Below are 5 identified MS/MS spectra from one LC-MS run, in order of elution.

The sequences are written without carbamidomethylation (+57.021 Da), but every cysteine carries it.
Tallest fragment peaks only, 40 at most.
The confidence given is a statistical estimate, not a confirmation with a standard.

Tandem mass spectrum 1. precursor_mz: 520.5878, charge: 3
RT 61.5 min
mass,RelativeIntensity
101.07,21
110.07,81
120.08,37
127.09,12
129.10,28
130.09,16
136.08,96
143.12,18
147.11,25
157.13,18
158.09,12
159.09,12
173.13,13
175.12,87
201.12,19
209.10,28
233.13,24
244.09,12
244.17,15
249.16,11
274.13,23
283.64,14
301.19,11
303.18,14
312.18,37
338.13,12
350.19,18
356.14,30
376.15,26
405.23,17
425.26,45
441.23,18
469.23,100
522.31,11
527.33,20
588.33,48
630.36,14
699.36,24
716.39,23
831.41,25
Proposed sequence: HAM(ox)LPYDQYLHR
ID confidence: 99%
Monoisotopic mass: 1558.7351 Da
Error: +4.2 ppm
Neutral mass: 1558.742 Da
Labelled peaks: 101.07 -> imm. Q; 110.07 -> imm. H; 136.08 -> imm. Y; 158.09 -> y1-NH3; 175.12 -> y1; 209.10 -> b2; 244.09 -> internal DQ; 283.64 -> b5^2; 312.18 -> y2; 338.13 -> b3-H2O; 350.19 -> y5-NH3^2; 356.14 -> b3; 376.15 -> internal PYD; 405.23 -> b4-CH4SO; 425.26 -> y3; 441.23 -> a4; 469.23 -> b4; 588.33 -> y4; 699.36 -> y5-NH3; 716.39 -> y5; 831.41 -> y6

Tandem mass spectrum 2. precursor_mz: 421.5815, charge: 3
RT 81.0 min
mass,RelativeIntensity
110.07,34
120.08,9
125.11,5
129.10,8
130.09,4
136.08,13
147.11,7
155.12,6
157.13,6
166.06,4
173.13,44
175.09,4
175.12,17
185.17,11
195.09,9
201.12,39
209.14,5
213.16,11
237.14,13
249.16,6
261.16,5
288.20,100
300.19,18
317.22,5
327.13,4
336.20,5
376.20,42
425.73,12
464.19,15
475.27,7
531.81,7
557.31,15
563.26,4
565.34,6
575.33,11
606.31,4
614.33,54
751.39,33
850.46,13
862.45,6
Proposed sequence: LSLVVHGPGDLR
ID confidence: 99%
Monoisotopic mass: 1261.7143 Da
Error: +6.6 ppm
Neutral mass: 1261.723 Da
Labelled peaks: 110.07 -> imm. H; 173.13 -> a2; 175.12 -> y1; 185.17 -> internal LV-CO; 195.09 -> internal HG; 201.12 -> b2; 209.14 -> internal VH-CO; 213.16 -> internal LV; 237.14 -> internal VH; 288.20 -> y2; 300.19 -> internal SLV; 327.13 -> internal GPGD; 336.20 -> internal VVH; 376.20 -> y7^2; 425.73 -> y8^2; 475.27 -> y9^2; 531.81 -> y10^2; 557.31 -> y5; 575.33 -> y11^2; 614.33 -> y6; 751.39 -> y7; 850.46 -> y8

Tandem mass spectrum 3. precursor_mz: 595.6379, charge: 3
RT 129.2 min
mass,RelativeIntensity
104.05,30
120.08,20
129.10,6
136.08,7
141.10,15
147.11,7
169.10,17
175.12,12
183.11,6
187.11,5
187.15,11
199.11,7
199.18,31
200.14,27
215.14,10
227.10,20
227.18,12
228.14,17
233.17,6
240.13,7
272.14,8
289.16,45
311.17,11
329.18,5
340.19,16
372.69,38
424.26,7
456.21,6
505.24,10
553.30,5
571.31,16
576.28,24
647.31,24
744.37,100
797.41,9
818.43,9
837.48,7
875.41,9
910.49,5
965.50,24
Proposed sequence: NLTLEPEIMPAATDNR
ID confidence: 99%
Monoisotopic mass: 1783.8774 Da
Error: +8.1 ppm
Neutral mass: 1783.892 Da
Labelled peaks: 104.05 -> imm. M; 141.10 -> internal PA-CO; 169.10 -> internal PA; 175.12 -> y1; 187.15 -> internal LT-CO; 199.11 -> internal EP-CO; 200.14 -> a2; 215.14 -> internal LT; 227.10 -> internal EP; 228.14 -> b2; 240.13 -> internal PAA; 272.14 -> y2-NH3; 289.16 -> y2; 311.17 -> b3-H2O; 329.18 -> b3; 340.19 -> internal LEP; 372.69 -> y7^2; 424.26 -> b4-H2O; 456.21 -> internal PAATD; 505.24 -> y4; 553.30 -> b5-H2O; 571.31 -> b5; 576.28 -> y5; 647.31 -> y6; 744.37 -> y7; 797.41 -> b7; 875.41 -> y8; 910.49 -> b8

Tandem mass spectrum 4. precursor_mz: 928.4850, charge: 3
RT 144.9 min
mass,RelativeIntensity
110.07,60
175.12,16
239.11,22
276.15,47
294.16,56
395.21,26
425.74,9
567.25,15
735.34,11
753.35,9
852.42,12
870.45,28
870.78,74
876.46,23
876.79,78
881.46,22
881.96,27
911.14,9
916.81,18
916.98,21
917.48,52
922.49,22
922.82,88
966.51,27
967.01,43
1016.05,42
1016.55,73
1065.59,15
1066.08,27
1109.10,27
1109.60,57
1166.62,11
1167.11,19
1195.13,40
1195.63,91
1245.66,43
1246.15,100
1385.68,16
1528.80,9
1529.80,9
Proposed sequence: GVHTGDSVVVAPAQTLSNAEFQMLRR
ID confidence: 90%
Monoisotopic mass: 2782.4184 Da
Error: +5.3 ppm
Neutral mass: 2782.433 Da
Labelled peaks: 110.07 -> imm. H; 175.12 -> y1; 239.11 -> internal HT; 276.15 -> b3-H2O; 294.16 -> b3; 395.21 -> b4; 425.74 -> y6^2; 567.25 -> b6; 735.34 -> b8-H2O; 753.35 -> b8; 852.42 -> b9; 876.46 -> y24^3; 881.46 -> y15^2; 881.96 -> y15^2 iso1; 916.98 -> y16^2; 922.82 -> p-NH3^3; 966.51 -> y17^2; 967.01 -> y17^2 iso1; 1016.05 -> y18^2; 1016.55 -> y18^2 iso1; 1065.59 -> y19^2; 1066.08 -> y19^2 iso1; 1109.10 -> y20^2; 1109.60 -> y20^2 iso1; 1166.62 -> y21^2; 1167.11 -> y21^2 iso1; 1195.13 -> y22^2; 1195.63 -> y22^2 iso1

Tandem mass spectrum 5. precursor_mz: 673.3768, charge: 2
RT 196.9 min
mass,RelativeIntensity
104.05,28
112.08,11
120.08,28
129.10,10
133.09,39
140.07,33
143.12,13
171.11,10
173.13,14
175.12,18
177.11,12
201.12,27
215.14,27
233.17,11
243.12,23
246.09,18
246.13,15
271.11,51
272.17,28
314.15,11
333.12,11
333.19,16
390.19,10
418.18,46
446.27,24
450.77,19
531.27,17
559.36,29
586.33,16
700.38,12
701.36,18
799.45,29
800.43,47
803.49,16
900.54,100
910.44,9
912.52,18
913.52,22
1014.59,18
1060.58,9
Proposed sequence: LSMNPMLLLTGR
ID confidence: 99%
Monoisotopic mass: 1344.7258 Da
Error: +9.9 ppm
Neutral mass: 1344.739 Da
Labelled peaks: 104.05 -> imm. M; 173.13 -> a2; 175.12 -> y1; 201.12 -> b2; 314.15 -> b3-H2O; 333.12 -> internal SMN; 333.19 -> y3; 446.27 -> y4; 450.77 -> y8^2; 559.36 -> y5; 803.49 -> y7; 900.54 -> y8; 1014.59 -> y9

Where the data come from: Organism of origin: Homo sapiens. The peptide ions were fragmented by HCD.